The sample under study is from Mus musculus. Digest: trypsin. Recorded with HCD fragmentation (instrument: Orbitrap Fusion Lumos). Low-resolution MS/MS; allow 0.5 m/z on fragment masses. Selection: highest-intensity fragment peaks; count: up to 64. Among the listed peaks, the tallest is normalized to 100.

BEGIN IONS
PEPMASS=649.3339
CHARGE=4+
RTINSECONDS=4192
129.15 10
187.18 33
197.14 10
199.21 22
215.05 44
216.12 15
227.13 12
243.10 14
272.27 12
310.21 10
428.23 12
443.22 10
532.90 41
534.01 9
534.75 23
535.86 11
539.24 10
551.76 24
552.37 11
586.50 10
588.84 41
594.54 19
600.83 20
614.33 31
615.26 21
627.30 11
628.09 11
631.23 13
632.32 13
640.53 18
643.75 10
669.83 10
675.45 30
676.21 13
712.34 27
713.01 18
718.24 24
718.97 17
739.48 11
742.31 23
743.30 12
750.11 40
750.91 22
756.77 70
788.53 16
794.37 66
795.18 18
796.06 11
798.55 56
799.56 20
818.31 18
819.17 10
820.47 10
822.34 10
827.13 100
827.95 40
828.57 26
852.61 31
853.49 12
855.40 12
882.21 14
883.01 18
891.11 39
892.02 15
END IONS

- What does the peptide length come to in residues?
  23 residues in total.

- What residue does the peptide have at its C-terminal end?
  R, that is, arginine.

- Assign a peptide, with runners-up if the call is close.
  LTLDQGSVQGPPTETERIEDRPR, 99%

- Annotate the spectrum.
  y14(2+) (827.13) | y20(3+) (756.77) | y21(3+) (794.37) | y13(2+) (798.55) | b2 (215.05) | y13(3+) (532.90) | y12(2+) (750.11) | y15(2+) (891.11) | a2 (187.18) | y2 (272.27) | y3 (428.23) | b2-H2O (197.14) | b3-H2O (310.21) | y9(2+) (586.50) | b4 (443.22)